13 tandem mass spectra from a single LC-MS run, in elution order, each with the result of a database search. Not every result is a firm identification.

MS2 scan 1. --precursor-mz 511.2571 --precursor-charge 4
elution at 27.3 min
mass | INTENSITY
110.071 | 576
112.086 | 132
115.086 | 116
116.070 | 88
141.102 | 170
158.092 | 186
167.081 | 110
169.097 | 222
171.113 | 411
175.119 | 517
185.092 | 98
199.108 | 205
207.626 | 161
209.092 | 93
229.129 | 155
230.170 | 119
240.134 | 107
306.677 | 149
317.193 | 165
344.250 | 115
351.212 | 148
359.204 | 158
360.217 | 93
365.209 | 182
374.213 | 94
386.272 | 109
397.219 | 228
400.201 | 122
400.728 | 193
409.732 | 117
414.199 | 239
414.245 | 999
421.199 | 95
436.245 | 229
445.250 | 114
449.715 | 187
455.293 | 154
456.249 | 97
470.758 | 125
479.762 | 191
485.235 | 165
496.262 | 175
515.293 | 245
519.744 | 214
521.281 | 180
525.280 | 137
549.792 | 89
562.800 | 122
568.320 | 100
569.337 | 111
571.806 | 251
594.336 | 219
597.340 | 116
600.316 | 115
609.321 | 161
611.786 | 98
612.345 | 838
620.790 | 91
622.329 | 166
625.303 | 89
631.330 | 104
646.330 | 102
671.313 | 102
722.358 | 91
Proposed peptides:
1) (+229.16)-RS(+79.97)HHAASTTTAPTPAAR (confidence 99%)
Species: Homo sapiens
Interpreted peaks: 110.071 (imm. H); 112.086 (imm. R-NH3); 141.102 (internal AP-CO); 158.092 (y1-NH3); 169.097 (internal AP); 171.113 (internal PT-CO); 175.119 (y1); 199.108 (internal PT); 207.626 (y4²⁺); 229.129 (y2-NH3); 230.170 (intact tag); 240.134 (internal PAA); 306.677 (y6²⁺); 317.193 (y3); 365.209 (b4-H3PO4²⁺); 386.272 (b1); 397.219 (y4-NH3); 400.728 (b5-H3PO4²⁺); 414.199 (b4²⁺); 414.245 (y4); 436.245 (b6-H3PO4²⁺); 449.715 (b5²⁺); 455.293 (b2-H3PO4); 479.762 (b7-H3PO4²⁺); 485.235 (b6²⁺); 515.293 (y5); 519.744 (b7-H2O²⁺); 525.280 (a2); 594.336 (y6-H2O); 612.345 (y6); 620.790 (b9-H2O²⁺); 631.330 (b10-H3PO4²⁺); 671.313 (b10-H2O²⁺)

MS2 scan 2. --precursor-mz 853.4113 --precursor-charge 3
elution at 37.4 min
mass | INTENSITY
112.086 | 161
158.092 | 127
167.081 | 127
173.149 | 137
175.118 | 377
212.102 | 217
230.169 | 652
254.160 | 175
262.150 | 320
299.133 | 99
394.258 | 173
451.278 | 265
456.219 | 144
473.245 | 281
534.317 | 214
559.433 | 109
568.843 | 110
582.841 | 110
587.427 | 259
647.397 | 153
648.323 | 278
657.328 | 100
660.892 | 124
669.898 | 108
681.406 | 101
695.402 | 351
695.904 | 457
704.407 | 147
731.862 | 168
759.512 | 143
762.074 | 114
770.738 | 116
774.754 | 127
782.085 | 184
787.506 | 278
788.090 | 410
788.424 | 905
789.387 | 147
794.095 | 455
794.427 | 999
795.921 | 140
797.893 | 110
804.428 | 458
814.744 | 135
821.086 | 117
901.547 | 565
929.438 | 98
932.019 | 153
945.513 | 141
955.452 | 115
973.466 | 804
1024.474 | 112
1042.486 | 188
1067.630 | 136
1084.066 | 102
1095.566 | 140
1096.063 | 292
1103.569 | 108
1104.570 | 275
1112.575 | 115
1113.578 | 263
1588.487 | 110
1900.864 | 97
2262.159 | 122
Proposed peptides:
1) (+229.16)-K(+229.16)AENPS(+79.97)PRS(+79.97)PSSQTPNSR (confidence 80%)
2) (+229.16)-K(+229.16)AENPS(+79.97)PRSPS(+79.97)SQTPNSR (confidence 15%)
These differ only in where the modification sits.
Species: Homo sapiens
Interpreted peaks (top candidate): 112.086 (imm. R-NH3); 158.092 (y1-NH3); 175.118 (y1); 230.169 (intact tag); 262.150 (y2); 299.133 (internal PNS); 394.258 (b3²⁺); 451.278 (b4²⁺); 456.219 (y4-NH3); 473.245 (y4); 534.317 (b6-H3PO4²⁺); 559.433 (a1); 582.841 (b7-H3PO4²⁺); 587.427 (b1); 648.323 (y12-H3PO4²⁺); 660.892 (b8-H3PO4²⁺); 759.512 (a3); 787.506 (b3); 789.387 (y7); 901.547 (b4); 955.452 (y9-H2O); 973.466 (y9); 1042.486 (y10-H3PO4); 1067.630 (b6-H3PO4)

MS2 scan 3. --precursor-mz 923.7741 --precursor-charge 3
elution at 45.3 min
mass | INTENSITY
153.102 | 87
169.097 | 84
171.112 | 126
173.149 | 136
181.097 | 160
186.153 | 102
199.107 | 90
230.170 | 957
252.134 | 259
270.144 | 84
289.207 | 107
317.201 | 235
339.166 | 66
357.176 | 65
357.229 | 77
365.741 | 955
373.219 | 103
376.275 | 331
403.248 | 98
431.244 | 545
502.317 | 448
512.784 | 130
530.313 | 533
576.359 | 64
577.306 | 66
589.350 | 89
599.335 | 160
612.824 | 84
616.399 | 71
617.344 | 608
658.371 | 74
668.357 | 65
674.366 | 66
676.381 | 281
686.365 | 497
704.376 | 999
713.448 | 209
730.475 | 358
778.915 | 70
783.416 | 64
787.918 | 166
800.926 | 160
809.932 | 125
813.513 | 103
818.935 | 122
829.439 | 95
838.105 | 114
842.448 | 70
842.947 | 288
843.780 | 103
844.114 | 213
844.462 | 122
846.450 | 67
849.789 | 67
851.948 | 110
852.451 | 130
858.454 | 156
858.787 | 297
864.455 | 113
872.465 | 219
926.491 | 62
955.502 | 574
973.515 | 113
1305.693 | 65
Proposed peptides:
1) (+229.16)-SNVSSPAT(+79.97)PTASSSSSTT(+79.97)PTRK(+229.16) (confidence 55%)
2) (+229.16)-SNVSSPATPT(+79.97)ASSSSSTT(+79.97)PTRK(+229.16) (confidence 5%)
These differ only in where the modification sits.
Interpreted peaks (top candidate): 169.097 (internal PA); 171.112 (internal PT-CO); 181.097 (internal PT-H2O); 199.107 (internal PT); 230.170 (intact tag); 252.134 (internal PTA-H2O); 270.144 (internal PTA); 289.207 (a1); 317.201 (b1); 357.176 (internal PTAS); 357.229 (y4-NH3²⁺); 365.741 (y4²⁺); 376.275 (y1); 403.248 (a2); 431.244 (b2); 502.317 (a3); 530.313 (b3); 589.350 (a4); 599.335 (b4-H2O); 616.399 (y3-NH3); 617.344 (b4); 676.381 (a5); 686.365 (b5-H2O); 704.376 (b5); 713.448 (y4-NH3); 730.475 (y4); 783.416 (b6-H2O); 809.932 (y14-H3PO4²⁺); 813.513 (y5-H3PO4); 872.465 (b7); 955.502 (b8-H3PO4)

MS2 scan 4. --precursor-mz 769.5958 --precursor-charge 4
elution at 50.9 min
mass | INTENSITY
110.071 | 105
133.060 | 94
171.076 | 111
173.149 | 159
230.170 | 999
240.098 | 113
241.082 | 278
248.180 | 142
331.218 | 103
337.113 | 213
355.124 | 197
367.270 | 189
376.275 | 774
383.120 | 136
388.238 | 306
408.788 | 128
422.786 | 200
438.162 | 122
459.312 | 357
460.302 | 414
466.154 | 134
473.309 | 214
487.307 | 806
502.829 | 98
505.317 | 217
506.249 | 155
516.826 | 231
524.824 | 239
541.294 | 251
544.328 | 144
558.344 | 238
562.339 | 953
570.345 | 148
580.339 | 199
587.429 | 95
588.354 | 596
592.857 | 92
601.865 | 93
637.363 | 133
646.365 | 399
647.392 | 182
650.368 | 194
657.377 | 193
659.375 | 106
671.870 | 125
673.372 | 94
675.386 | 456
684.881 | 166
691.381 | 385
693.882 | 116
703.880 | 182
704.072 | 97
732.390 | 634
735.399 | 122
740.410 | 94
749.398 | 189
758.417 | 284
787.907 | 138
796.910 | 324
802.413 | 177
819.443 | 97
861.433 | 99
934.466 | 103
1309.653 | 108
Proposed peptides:
1) (+229.16)-TGVTSTS(+79.97)DS(+79.97)EEEGDDQEGEK(+229.16)K(+229.16) (confidence 60%)
2) (+229.16)-TGVTST(+79.97)S(+79.97)DSEEEGDDQEGEK(+229.16)K(+229.16) (confidence 20%)
3) (+229.16)-TGVTST(+79.97)SDS(+79.97)EEEGDDQEGEK(+229.16)K(+229.16) (confidence 15%)
These differ only in where the modification sits.
Species: Homo sapiens
Interpreted peaks (top candidate): 230.170 (intact tag); 331.218 (b1); 367.270 (y2²⁺); 376.275 (y1); 388.238 (b2); 422.786 (y3-H2O²⁺); 459.312 (a3); 460.302 (y4²⁺); 487.307 (b3); 524.824 (y5²⁺); 544.328 (internal GEK(+229.16)); 570.345 (b4-H2O); 580.339 (y6-NH3²⁺); 588.354 (b4); 637.363 (y7-H2O²⁺); 646.365 (y7²⁺); 647.392 (a5); 657.377 (b5-H2O); 673.372 (internal EGEK(+229.16)); 675.386 (b5); 703.880 (y8²⁺); 732.390 (y9²⁺); 758.417 (b6-H2O); 787.907 (y10-H2O²⁺); 796.910 (y10²⁺); 861.433 (y11²⁺)

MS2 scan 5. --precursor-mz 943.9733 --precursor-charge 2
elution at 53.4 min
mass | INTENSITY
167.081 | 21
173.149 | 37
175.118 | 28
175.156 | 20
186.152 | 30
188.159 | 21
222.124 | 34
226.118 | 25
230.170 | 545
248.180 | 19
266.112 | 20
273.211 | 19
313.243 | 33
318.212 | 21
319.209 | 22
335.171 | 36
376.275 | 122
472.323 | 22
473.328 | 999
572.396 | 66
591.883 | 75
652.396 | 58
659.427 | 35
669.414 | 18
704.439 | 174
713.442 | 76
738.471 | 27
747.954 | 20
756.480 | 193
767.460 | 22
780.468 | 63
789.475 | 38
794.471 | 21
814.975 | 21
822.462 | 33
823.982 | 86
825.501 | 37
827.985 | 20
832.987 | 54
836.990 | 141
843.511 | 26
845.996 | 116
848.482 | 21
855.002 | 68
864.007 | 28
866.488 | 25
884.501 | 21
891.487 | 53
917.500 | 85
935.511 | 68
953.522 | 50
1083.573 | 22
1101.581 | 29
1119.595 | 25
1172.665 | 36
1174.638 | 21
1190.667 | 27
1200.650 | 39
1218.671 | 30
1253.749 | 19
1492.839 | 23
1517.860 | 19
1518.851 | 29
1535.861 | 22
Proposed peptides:
1) (+42.01)-AT(+79.97)SPQK(+229.16)S(+79.97)PSVPK(+229.16) (confidence 80%)
2) (+42.01)-ATS(+79.97)PQK(+229.16)S(+79.97)PSVPK(+229.16) (confidence 15%)
3) (+42.01)-AT(+79.97)S(+79.97)PQK(+229.16)SPSVPK(+229.16) (confidence 5%)
These differ only in where the modification sits.
Species: Homo sapiens
Interpreted peaks (top candidate): 226.118 (internal PQ); 230.170 (intact tag); 376.275 (y1); 473.328 (y2); 572.396 (y3); 591.883 (y7-H3PO4²⁺); 659.427 (y4); 704.439 (y9-H3PO4²⁺); 738.471 (y5-H2O); 747.954 (y10-H3PO4²⁺); 756.480 (y5); 825.501 (y6-H3PO4); 866.488 (b6-H3PO4)

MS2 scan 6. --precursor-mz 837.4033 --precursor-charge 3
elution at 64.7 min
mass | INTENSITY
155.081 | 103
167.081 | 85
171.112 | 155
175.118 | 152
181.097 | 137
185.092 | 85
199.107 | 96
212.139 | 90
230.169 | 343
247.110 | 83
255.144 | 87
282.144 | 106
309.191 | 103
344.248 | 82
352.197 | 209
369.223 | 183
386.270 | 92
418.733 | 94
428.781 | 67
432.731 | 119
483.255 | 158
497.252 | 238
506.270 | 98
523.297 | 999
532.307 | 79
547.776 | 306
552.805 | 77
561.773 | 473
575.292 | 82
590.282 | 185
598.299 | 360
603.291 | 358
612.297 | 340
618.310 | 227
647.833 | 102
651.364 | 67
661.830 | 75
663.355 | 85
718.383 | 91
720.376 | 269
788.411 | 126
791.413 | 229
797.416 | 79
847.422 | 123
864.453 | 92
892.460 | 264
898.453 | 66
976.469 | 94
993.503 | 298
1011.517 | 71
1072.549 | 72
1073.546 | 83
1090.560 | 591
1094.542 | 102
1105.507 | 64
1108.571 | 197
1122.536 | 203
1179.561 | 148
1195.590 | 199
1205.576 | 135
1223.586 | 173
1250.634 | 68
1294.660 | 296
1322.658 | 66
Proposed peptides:
1) (+229.16)-RYWEEETVPTTAGAS(+79.97)PGPPR (confidence 99%)
Species: Homo sapiens
Interpreted peaks: 155.081 (internal PG); 171.112 (internal PT-CO); 175.118 (y1); 181.097 (internal PT-H2O); 199.107 (internal PT); 230.169 (intact tag); 255.144 (y2-NH3); 352.197 (y3-NH3); 369.223 (y3); 386.270 (b1); 432.731 (b4²⁺); 497.252 (b5²⁺); 506.270 (y5-NH3); 523.297 (y5); 532.307 (b2-NH3); 561.773 (b6²⁺); 603.291 (b7-H2O²⁺); 612.297 (b7²⁺); 661.830 (b8²⁺); 663.355 (y7-H3PO4); 718.383 (b3-NH3); 720.376 (y8-H3PO4); 791.413 (y9-H3PO4); 847.422 (b4-NH3); 864.453 (b4); 892.460 (y10-H3PO4); 976.469 (b5-NH3); 993.503 (b5); 1090.560 (y12-H3PO4); 1094.542 (a6); 1105.507 (b6-NH3); 1122.536 (b6); 1195.590 (a7); 1205.576 (b7-H2O); 1223.586 (b7); 1294.660 (a8); 1322.658 (b8)

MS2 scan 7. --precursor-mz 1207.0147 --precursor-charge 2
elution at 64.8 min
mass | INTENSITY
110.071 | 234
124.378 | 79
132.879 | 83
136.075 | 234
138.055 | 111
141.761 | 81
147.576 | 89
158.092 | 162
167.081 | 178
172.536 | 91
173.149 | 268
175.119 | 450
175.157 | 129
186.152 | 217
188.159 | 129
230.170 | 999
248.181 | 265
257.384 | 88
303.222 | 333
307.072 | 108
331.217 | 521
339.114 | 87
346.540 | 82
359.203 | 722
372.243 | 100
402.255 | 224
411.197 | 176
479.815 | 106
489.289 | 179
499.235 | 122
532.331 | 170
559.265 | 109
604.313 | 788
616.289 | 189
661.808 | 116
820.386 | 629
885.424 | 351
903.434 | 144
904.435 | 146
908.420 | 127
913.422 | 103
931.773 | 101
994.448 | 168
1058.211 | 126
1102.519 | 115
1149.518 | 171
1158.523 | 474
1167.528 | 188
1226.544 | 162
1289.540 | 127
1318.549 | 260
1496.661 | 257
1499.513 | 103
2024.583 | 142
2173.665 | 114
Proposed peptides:
1) (+229.16)-TASDTDSSYC(+57.02)IPTAGMS(+79.97)PSR (confidence 98%)
Species: Homo sapiens
Interpreted peaks: 136.075 (imm. Y); 158.092 (y1-NH3); 175.119 (y1); 230.170 (intact tag); 303.222 (a1); 331.217 (b1); 359.203 (y3); 402.255 (b2); 489.289 (b3); 559.265 (y5-H3PO4); 604.313 (b4); 616.289 (y6-H3PO4); 820.386 (b6); 885.424 (y9-H3PO4); 994.448 (b8)

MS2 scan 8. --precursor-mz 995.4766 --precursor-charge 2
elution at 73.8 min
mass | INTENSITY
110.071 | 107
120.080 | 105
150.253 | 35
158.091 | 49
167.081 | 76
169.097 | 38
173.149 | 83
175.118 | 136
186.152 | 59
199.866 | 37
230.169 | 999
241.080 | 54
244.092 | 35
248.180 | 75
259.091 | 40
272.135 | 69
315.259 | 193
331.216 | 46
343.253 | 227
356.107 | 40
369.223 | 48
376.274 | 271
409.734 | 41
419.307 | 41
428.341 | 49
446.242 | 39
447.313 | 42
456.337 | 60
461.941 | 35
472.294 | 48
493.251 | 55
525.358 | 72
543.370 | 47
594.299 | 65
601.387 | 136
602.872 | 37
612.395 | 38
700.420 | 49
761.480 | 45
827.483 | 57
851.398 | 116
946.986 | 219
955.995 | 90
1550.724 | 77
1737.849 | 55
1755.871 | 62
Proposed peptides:
1) (+229.16)-LISS(+79.97)SQVDQETGFNR (confidence 60%)
2) (+229.16)-LISSS(+79.97)QVDQETGFNR (confidence 30%)
3) (+229.16)-LIS(+79.97)SSQVDQETGFNR (confidence 10%)
These differ only in where the modification sits.
Species: Homo sapiens
Interpreted peaks (top candidate): 120.080 (imm. F); 158.091 (y1-NH3); 175.118 (y1); 230.169 (intact tag); 272.135 (y2-NH3); 315.259 (a1); 343.253 (b1); 428.341 (a2); 456.337 (b2); 493.251 (y4); 525.358 (b3-H2O); 543.370 (b3); 594.299 (y5); 612.395 (b4-H3PO4); 827.483 (b6-H3PO4); 851.398 (y7)

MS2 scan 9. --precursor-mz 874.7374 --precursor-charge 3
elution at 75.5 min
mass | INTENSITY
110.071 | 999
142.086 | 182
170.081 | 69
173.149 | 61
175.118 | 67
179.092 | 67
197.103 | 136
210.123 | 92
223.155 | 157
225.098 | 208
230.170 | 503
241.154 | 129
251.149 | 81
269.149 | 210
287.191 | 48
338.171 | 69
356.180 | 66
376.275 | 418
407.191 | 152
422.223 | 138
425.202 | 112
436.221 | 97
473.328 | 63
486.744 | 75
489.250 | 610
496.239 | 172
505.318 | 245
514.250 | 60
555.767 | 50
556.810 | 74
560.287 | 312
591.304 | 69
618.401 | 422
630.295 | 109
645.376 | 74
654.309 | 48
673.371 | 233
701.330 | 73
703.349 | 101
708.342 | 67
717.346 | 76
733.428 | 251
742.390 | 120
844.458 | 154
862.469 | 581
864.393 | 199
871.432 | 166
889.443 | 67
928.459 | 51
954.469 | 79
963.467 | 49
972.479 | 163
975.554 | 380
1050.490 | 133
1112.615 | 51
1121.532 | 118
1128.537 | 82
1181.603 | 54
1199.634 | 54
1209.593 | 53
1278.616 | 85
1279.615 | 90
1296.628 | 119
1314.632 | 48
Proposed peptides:
1) (+229.16)-GSDALS(+79.97)ETSS(+79.97)VSHIEDLEK(+229.16) (confidence 25%)
2) (+229.16)-GSDALS(+79.97)ETS(+79.97)SVSHIEDLEK(+229.16) (confidence 20%)
3) (+229.16)-GSDALSET(+79.97)SS(+79.97)VSHIEDLEK(+229.16) (confidence 15%)
4) (+229.16)-GSDALSET(+79.97)S(+79.97)SVSHIEDLEK(+229.16) (confidence 15%)
These differ only in where the modification sits.
Interpreted peaks (top candidate): 110.071 (imm. H); 197.103 (internal SH-CO); 223.155 (internal HI-CO); 225.098 (internal SH); 230.170 (intact tag); 251.149 (internal HI); 287.191 (b1); 376.275 (y1); 489.250 (b3); 505.318 (y2); 556.810 (y7²⁺); 560.287 (b4); 618.401 (y3); 645.376 (a5); 673.371 (b5); 733.428 (y4); 742.390 (b6-H3PO4); 844.458 (y5-H2O); 862.469 (y5); 871.432 (b7-H3PO4); 972.479 (b8-H3PO4); 975.554 (y6); 1112.615 (y7); 1199.634 (y8)

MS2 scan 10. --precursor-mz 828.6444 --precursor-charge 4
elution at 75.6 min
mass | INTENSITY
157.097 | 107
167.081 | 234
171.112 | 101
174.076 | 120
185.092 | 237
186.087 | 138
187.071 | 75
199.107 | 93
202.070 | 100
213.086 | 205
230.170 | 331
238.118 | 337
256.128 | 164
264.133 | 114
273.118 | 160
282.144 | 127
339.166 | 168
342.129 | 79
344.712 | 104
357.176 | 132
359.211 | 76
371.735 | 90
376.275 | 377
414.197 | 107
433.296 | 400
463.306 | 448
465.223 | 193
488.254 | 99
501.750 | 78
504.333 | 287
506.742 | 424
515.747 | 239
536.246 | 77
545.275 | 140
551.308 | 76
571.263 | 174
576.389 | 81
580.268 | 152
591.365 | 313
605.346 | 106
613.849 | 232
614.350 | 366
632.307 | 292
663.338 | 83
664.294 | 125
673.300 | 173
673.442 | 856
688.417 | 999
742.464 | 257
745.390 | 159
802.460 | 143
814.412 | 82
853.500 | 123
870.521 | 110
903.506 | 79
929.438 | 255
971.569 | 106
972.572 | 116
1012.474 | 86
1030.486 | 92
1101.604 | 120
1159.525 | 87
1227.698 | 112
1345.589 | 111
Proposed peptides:
1) (+229.16)-EEGSLS(+79.97)DTEADAVSGQLPDPTTNPSAGK(+229.16) (confidence 95%)
Species: Homo sapiens
Interpreted peaks: 230.170 (intact tag); 238.118 (internal PSA-H2O); 256.128 (internal PSA); 273.118 (internal SGQ); 344.712 (y5²⁺); 357.176 (internal ADAV); 359.211 (b1); 376.275 (y1); 414.197 (internal PTTN); 433.296 (y2); 488.254 (b2); 504.333 (y3); 545.275 (b3); 551.308 (y9²⁺); 591.365 (y4); 632.307 (b4); 688.417 (y5); 745.390 (b5); 802.460 (y6); 814.412 (b6-H3PO4); 903.506 (y7); 929.438 (b7-H3PO4); 1030.486 (b8-H3PO4); 1101.604 (y9); 1159.525 (b9-H3PO4); 1345.589 (b11-H3PO4)

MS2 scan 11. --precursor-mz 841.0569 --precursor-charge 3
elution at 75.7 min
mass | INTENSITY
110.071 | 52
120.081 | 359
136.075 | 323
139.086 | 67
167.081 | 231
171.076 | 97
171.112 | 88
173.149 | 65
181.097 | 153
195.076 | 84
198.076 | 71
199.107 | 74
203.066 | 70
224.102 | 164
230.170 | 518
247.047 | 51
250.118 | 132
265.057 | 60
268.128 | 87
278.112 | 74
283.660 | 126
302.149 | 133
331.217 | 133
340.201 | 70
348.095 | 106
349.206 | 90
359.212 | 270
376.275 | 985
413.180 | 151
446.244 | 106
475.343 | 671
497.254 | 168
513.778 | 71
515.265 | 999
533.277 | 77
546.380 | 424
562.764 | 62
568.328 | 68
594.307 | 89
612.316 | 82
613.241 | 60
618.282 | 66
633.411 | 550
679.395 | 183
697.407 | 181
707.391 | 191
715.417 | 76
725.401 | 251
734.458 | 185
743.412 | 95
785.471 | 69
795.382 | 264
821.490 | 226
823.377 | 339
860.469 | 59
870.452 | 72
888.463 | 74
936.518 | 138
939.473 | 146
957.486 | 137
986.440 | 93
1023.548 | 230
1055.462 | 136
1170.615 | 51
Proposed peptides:
1) (+229.16)-ESS(+79.97)PLYS(+79.97)PTFSDSTSAVK(+229.16) (confidence 95%)
Species: Homo sapiens
Interpreted peaks: 120.081 (imm. F); 136.075 (imm. Y); 171.112 (internal AV); 181.097 (internal PT-H2O); 199.107 (internal PT); 203.066 (internal SD); 230.170 (intact tag); 247.047 (internal S(+79.97)P-H2O); 265.057 (internal S(+79.97)P); 331.217 (a1); 359.212 (b1); 376.275 (y1); 446.244 (b2); 475.343 (y2); 515.265 (b3-H3PO4); 546.380 (y3); 612.316 (b4-H3PO4); 613.241 (b3); 633.411 (y4); 725.401 (b5-H3PO4); 734.458 (y5); 795.382 (a5); 821.490 (y6); 823.377 (b5); 888.463 (b6-H3PO4); 936.518 (y7); 986.440 (b6); 1023.548 (y8); 1055.462 (b7-H3PO4); 1170.615 (y9)

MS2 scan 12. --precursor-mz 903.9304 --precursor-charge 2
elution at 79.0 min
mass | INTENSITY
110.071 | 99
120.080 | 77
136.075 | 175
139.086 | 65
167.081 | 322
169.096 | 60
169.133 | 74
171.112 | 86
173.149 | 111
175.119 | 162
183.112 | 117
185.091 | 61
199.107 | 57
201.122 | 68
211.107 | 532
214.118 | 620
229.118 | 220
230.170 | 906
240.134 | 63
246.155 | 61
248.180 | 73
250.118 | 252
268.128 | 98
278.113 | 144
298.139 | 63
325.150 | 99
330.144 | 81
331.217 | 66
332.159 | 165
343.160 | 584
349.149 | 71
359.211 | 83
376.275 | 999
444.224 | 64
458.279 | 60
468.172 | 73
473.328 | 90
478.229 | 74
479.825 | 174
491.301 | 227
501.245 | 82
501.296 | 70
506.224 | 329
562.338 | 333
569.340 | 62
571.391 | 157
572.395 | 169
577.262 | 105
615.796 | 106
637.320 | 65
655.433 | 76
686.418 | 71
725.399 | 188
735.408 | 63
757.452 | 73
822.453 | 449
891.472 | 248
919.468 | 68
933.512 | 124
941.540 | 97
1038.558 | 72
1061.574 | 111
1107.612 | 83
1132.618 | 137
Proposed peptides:
1) (+42.01)-SVNYAAGLS(+79.97)PYADK(+229.16) (confidence 99%)
Species: Homo sapiens
Interpreted peaks: 136.075 (imm. Y); 171.112 (internal GL); 201.122 (a2); 211.107 (b2-H2O); 214.118 (internal VN); 229.118 (b2); 230.170 (intact tag); 250.118 (internal NY-CO); 278.113 (internal NY); 325.150 (b3-H2O); 332.159 (internal PYA); 343.160 (b3); 349.149 (internal NYA); 376.275 (y1); 478.229 (a4); 491.301 (y2); 506.224 (b4); 562.338 (y3); 577.262 (b5); 615.796 (y9²⁺); 725.399 (y4); 822.453 (y5); 891.472 (y6-H3PO4); 1061.574 (y8-H3PO4); 1132.618 (y9-H3PO4)

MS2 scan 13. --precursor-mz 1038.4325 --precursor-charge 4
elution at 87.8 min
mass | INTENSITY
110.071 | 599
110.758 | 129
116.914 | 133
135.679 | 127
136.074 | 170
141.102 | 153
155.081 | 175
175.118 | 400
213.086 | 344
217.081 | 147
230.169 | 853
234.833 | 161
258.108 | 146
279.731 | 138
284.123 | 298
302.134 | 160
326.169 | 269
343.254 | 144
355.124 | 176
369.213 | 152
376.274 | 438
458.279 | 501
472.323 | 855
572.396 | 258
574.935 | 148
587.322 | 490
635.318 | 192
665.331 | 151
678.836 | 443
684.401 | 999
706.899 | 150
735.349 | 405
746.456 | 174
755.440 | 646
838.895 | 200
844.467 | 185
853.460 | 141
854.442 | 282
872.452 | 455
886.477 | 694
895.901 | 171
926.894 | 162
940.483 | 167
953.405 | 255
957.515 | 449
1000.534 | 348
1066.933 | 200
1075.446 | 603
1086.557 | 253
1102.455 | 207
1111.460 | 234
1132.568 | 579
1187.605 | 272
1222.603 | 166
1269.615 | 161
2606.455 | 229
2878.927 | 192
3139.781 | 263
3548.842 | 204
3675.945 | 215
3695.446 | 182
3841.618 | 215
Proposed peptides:
1) (+229.16)-IDEPSTPYHSMMGDDEDAC(+57.02)S(+79.97)DTEATEAMAPDILAR (confidence 55%)
2) (+229.16)-IDEPSTPYHSMMGDDEDAC(+57.02)SDT(+79.97)EATEAMAPDILAR (confidence 40%)
These differ only in where the modification sits.
Species: Homo sapiens
Interpreted peaks (top candidate): 110.071 (imm. H); 136.074 (imm. Y); 175.118 (y1); 213.086 (internal PD); 217.081 (internal DT); 230.169 (intact tag); 284.123 (internal APD); 302.134 (internal TEA); 326.169 (internal PDI); 343.254 (b1); 369.213 (y7-H2O²⁺); 458.279 (b2); 472.323 (y4); 587.322 (b3); 635.318 (b9²⁺); 678.836 (b10²⁺); 684.401 (y6); 735.349 (b11-H2O²⁺); 755.440 (y7); 854.442 (b6-H2O); 872.452 (b6); 886.477 (y8); 895.901 (b14²⁺); 940.483 (y9-NH3); 953.405 (b15²⁺); 957.515 (y9); 1075.446 (b17²⁺); 1086.557 (y10); 1132.568 (b8); 1187.605 (y11)

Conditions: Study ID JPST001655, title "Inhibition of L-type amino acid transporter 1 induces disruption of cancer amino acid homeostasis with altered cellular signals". The sample derives from Homo sapiens. The sample: material: biliary tract cancer cells; strain: KKU-100; time: 15 min; extract: Fe(III)-IMAC phosphopeptide enrichment. The proteins underwent trypsin digestion. The experiment used Q Exactive as its mass spectrometer.